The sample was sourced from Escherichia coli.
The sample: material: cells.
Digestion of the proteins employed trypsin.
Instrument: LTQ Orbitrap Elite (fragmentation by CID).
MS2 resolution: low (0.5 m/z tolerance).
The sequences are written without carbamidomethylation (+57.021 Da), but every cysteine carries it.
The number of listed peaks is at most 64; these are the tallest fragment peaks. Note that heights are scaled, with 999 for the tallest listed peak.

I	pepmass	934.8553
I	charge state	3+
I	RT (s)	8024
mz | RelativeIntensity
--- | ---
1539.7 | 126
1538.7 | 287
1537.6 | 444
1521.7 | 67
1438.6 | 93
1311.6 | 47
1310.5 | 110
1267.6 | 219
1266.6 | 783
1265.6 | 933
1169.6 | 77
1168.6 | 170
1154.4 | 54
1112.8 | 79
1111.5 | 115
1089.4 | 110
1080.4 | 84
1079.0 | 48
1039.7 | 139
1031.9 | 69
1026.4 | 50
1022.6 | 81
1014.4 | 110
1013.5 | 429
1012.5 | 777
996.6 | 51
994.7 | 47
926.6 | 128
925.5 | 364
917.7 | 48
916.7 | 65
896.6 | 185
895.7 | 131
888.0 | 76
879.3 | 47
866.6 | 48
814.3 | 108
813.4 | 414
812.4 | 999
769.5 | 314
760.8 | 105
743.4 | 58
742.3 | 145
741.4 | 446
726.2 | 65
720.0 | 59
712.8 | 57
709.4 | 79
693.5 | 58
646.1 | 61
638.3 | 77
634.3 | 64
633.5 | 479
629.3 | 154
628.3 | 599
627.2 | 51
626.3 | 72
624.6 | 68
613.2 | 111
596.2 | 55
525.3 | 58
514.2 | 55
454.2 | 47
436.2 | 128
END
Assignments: y6 628.3; y7 +L 741.4; y8 +A 812.4; y9 +I 925.5; y10 +S 1012.5; y11 +V 1111.5; y12 +G 1168.6; y13 +P 1265.6; y13^2+ 633.5; b6 613.2; b7 +L 726.2; b10 +GEN 1026.4; b11 +K 1154.4; b13 +GV 1310.5; b14^2+ +N 712.8; b15 +L 1537.6; b15^2+ 769.5; b21^2+ 1031.9; y5-NH3 514.2; b6-NH3 596.2; b21-H2O^2+ 1022.6; b22-H2O^2+ 1079.0; b15-NH3^2+ or b15-H2O^2+ 760.8; b18^2+ or y27-H2O^3+ 895.7; y6 iso1 629.3; y7 iso1 742.3; y8 iso1 813.4; y9 iso1 926.6; y10 iso1 1013.5; y12 iso1 1169.6; y13 iso1 1266.6; b13 iso1 1311.6; b15 iso1 1538.7
Candidate peptides: {"VLNNGDLGENKGVNLPGVSIALPALAEK": "99%"}
Mods: none | Theoretical neutral mass: 2801.5287 Da | Precursor error: +5.5 ppm | Share of listed intensity explained: 78% | Backbone bonds with an ion: 14 of 27 | Protein match: Pyruvate kinase I (pykF, P0AD62) | Residues: 146-173 | Measured neutral mass: 2801.544 Da